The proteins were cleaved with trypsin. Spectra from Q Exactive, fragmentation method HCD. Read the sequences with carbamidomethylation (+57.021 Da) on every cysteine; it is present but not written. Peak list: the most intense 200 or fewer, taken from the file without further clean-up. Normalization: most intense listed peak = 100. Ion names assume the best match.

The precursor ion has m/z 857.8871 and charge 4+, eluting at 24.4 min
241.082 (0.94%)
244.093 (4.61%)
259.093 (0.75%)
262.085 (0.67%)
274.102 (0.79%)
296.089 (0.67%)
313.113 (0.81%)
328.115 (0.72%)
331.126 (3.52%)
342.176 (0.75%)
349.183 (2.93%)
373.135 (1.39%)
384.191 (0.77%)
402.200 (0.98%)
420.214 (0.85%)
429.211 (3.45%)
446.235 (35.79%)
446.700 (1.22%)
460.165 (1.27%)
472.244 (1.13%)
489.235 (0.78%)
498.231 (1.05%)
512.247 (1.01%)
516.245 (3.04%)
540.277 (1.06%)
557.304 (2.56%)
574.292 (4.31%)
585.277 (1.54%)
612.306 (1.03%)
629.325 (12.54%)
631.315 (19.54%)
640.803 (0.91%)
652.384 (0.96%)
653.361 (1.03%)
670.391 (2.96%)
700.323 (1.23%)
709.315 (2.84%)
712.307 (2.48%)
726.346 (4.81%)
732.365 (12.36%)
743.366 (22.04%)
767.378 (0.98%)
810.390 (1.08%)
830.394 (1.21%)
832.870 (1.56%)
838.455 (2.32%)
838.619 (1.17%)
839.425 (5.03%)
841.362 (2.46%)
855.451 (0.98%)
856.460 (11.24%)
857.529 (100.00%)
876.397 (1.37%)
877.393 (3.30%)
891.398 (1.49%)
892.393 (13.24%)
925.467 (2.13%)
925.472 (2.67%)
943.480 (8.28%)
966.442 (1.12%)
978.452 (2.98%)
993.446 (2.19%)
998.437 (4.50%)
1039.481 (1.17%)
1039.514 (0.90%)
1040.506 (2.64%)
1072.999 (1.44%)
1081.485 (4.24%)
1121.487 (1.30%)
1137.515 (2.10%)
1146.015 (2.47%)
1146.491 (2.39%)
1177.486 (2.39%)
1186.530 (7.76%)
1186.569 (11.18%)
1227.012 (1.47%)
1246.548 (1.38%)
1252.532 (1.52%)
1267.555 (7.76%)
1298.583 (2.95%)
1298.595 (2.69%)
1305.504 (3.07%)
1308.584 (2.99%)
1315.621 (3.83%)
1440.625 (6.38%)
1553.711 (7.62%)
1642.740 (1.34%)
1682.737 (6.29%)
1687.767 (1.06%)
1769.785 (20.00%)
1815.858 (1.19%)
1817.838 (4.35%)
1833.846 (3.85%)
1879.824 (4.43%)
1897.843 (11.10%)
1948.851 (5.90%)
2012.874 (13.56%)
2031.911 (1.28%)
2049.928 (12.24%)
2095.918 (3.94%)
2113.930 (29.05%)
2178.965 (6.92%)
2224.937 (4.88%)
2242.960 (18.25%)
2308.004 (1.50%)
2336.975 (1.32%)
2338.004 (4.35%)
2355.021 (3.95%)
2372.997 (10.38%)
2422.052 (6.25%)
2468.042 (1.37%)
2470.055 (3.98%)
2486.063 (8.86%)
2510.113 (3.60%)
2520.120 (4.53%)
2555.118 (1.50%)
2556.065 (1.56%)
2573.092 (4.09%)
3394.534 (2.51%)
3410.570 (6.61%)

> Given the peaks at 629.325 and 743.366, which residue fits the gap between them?
Measured gap 114.041 versus residue mass 114.043: a match to asparagine (N).

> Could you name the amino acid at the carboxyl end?
Arginine, R.

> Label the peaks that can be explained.
y3 +SSR (349.183), y4 +P (446.235), y5 +Q (574.292), y6 +G (631.315), y7 +T (732.365), y8 +C (892.393), y8++ (446.700), y9 +T (993.446), y13 (1440.625), y14 +I (1553.711), y15 +E (1682.737), y16 +S (1769.785), y17 +Q (1897.843), y18 +D (2012.874), y19 +T (2113.930), y20 +E (2242.960), y22 +NE (2486.063), y23 +S (2573.092), y29+++ (1081.485), b3 +DAS (274.102), b4 +K (402.200), b5 +N (516.245), b6 +L (629.325), b7 +N (743.366), b9 +LS (943.480), b9++ (472.244), b11 +NE (1186.569), b12 +E (1315.621), b19++ (1072.999), y4-NH3 (429.211), y13-NH3++ (712.307), y15-H2O++ (832.870), y16-H2O++ (876.397), y17-CH4SO (1833.846), y17-H2O (1879.824), y18-NH3++ (998.437), y19-CH4SO (2049.928), y19-H2O (2095.918), y20-CH4SO (2178.965), y20-H2O (2224.937), y21-CH4SO (2308.004), y21-H2O++ (1177.486), y22-CH4SO (2422.052), y22-H2O (2468.042), y23-NH3 (2556.065), b4-H2O (384.191), b5-H2O (498.231), b6-NH3 (612.306), b7-NH3 (726.346), b8-H2O (838.455), b8-NH3 (839.425), b8-NH3++ (420.214), b9-H2O (925.472), b10-H2O (1039.514), b10-NH3 (1040.506), b11-NH3++ (585.277), b12-NH3 (1298.583), b13-NH3++ (700.323), b15-NH3 (1642.740), b23-NH3 (2520.120), internal EE-H2O (241.082), internal NE (244.093), internal EE (259.093), internal TC (262.085), internal SNE-H2O (313.113), internal SNE (331.126), internal NLN (342.176), internal NEE (373.135), internal SNEE (460.165)

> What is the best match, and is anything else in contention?
DASKNLNLSNEETDQSEIRM(+15.99)SGTCTGQPSSR
ID confidence: 99%

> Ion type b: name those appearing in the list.
b3, b4, b5, b6, b7, b9, b11, b12 and b19.

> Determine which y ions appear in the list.
y3, y4, y5, y6, y7, y8, y9, y13, y14, y15, y16, y17, y18, y19, y20, y22, y23 and y29.

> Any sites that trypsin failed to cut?
2 skipped, after K4 and R19.

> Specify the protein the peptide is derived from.
Partner and localizer of BRCA2 (PALB2, Q86YC2), residues 446 to 476.